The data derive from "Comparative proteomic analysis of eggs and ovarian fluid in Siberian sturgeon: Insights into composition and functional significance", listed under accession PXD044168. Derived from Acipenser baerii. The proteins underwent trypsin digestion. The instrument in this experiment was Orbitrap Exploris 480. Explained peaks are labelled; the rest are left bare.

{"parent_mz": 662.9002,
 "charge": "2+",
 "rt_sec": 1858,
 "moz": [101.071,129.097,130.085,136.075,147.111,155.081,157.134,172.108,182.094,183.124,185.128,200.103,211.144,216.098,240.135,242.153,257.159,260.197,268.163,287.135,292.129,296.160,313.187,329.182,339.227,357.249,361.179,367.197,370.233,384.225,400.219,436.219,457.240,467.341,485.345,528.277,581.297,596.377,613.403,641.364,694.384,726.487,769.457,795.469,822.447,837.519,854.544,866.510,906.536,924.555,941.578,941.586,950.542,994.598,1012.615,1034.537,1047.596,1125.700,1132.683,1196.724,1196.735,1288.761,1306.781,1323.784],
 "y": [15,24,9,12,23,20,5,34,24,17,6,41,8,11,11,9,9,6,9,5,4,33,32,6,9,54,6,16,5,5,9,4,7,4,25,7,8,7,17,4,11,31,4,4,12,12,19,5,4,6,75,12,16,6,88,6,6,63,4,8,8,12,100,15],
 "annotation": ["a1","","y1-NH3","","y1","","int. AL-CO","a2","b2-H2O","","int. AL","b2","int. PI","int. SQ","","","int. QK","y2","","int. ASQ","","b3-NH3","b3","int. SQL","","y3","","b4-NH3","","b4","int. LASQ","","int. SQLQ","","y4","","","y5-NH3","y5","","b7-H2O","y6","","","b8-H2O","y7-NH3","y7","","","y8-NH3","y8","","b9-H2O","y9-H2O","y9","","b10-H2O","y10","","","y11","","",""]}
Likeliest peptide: QALASQLQKPIK
ID confidence: 99%
Molecular formula: C59H105N17O17
Matched intensity: 70%
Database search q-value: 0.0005
Residues the ladder does not order: none